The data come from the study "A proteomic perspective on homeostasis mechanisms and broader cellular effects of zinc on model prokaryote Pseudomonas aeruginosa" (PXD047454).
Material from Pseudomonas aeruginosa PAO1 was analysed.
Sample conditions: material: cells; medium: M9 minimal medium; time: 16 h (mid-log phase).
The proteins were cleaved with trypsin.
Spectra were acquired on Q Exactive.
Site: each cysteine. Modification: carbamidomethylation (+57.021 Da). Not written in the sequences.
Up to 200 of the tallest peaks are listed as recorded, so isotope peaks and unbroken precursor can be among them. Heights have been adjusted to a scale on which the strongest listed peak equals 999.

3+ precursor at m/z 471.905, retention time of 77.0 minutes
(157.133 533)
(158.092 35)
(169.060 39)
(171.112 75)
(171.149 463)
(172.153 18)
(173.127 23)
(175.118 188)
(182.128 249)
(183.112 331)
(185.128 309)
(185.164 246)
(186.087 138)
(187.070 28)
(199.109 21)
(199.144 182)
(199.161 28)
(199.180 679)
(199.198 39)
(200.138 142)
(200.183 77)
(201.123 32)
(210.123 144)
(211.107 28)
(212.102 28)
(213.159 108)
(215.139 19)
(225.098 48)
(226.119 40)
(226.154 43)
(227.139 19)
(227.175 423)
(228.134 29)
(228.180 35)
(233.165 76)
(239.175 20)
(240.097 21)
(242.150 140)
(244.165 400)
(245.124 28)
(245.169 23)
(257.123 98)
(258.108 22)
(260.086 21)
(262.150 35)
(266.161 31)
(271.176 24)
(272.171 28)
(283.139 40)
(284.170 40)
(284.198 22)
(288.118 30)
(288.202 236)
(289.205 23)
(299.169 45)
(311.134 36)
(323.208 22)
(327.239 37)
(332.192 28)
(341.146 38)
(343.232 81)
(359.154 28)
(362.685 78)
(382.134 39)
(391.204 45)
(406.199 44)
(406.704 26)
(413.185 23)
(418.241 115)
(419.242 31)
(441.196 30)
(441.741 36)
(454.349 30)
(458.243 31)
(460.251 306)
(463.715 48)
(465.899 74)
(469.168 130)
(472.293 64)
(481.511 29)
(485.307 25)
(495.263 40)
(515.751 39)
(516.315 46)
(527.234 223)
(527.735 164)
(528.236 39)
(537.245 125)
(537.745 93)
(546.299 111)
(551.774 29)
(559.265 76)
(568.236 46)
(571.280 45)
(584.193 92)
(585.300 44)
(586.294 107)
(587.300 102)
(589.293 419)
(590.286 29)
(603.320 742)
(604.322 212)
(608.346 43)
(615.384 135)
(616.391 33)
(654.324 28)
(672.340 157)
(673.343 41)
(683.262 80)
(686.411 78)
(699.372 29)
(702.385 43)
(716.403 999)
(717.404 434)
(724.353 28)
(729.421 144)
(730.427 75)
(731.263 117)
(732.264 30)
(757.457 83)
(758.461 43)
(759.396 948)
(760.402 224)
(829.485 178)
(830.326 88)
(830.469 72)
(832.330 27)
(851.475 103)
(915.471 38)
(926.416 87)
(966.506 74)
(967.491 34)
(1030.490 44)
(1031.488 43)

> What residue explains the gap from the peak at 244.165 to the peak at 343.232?
Gap 99.067: valine (V), residue mass 99.068.

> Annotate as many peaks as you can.
244.165 y2, 343.232 y3, 724.353 y6, 362.685 y6^2+, 406.199 y7^2+, 926.416 y8, 463.715 y8^2+, 537.245 y9^2+, 228.134 b2, 603.320 b5, 226.154 y2-H2O, 227.139 y2-NH3, 210.123 b2-H2O, 211.107 b2-NH3, 323.208 b3-H2O, 585.300 b5-H2O, 586.294 b5-NH3, 672.340 b6-H2O, 527.234 b9-H2O^2+, 200.138 a2, 465.899 parent-H2O^3+, 245.169 y2 isotope, 406.704 y7^2+ isotope, 527.735 b9-H2O^2+ isotope, 528.236 b9-H2O^2+ 2nd isotope, 537.745 y9^2+ isotope, 604.322 b5 isotope, 673.343 b6-H2O isotope

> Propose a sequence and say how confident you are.
- QVIFDSHEDVPK, 99%

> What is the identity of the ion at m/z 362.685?
Ion: y6^2+. m/z: 362.685. Corresponds to the last 6 residues (HEDVPK), charge 2+.

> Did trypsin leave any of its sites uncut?
Missed sites: 0.